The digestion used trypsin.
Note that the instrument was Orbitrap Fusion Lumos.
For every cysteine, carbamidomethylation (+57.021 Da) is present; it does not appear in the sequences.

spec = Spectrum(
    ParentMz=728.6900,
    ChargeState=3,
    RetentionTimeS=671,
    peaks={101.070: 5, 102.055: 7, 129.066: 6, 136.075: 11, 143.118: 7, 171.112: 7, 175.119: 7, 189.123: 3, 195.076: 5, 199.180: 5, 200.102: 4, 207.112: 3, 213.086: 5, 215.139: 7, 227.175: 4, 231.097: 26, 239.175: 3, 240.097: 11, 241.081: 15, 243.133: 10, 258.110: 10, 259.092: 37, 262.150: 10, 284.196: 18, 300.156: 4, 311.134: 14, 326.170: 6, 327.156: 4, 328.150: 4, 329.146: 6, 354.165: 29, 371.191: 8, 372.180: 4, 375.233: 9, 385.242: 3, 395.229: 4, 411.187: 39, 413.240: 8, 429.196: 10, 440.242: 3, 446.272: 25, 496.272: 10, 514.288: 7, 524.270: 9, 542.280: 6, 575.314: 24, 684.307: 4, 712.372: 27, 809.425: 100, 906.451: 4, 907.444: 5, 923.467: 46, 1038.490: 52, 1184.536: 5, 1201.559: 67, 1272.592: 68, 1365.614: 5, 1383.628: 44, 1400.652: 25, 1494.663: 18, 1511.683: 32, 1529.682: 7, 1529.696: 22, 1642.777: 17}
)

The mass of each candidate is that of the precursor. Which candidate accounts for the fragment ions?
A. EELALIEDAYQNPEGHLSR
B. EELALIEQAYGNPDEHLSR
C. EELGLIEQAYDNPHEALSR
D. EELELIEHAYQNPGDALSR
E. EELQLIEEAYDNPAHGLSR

Best fit: C
Number of matched b and y ions: 5 for A, 5 for B, 18 for C, 6 for D and 5 for E.

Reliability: very strong
Fragment ions:
y(1) 175.12
y(2) 262.15
y(3) 375.23
y(4) 446.27
y(5) 575.31
y(6) 712.37
y(7) 809.43
y(8) 923.47
y(9) 1038.49
y(10) 1201.56
y(11) 1272.59
y(12) 1400.65
y(13) 1529.70
y(14) 1642.78
b(2) 259.09
b(3) 372.18
b(4) 429.20
b(5) 542.28
y(10)-NH3 1184.54
y(12)-NH3 1383.63
y(13)-H2O 1511.68
b(2)-H2O 241.08
b(3)-H2O 354.17
b(4)-H2O 411.19
b(5)-H2O 524.27
a(1) 102.06
a(2) 231.10
a(5) 514.29
LG-CO internal 143.12
LG internal 171.11
LI-CO internal 199.18
QA internal 200.10
EL-CO internal 215.14
LI internal 227.18
EL internal 243.13
LGL internal 284.20
ELG internal 300.16
EQA-H2O internal 311.13
EQA internal 329.15
IEQ internal 371.19
ELGL internal 413.24
Q immonium 101.07
Y immonium 136.08